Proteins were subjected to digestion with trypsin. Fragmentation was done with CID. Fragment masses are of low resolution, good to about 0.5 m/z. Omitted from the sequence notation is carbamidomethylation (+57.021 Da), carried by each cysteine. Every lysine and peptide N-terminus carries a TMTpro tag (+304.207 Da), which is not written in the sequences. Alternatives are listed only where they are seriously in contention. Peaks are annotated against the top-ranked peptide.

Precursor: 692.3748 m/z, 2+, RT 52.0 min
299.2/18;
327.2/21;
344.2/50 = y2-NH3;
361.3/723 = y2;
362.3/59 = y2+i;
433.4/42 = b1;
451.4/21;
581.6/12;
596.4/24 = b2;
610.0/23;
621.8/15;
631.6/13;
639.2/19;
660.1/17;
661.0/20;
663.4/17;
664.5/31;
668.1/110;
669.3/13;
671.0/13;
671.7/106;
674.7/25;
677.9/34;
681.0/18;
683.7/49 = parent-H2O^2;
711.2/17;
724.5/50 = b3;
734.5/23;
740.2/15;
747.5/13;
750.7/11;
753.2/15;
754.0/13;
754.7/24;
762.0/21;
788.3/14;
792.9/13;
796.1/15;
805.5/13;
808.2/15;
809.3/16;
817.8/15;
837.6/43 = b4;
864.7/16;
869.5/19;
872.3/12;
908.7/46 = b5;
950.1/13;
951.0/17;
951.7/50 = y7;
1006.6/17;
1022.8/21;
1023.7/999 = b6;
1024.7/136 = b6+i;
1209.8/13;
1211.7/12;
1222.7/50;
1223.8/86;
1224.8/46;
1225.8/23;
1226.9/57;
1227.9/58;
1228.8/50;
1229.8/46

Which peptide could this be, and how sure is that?
QYQLADWR
Assignment confidence: 99%

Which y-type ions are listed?
y2 and y7.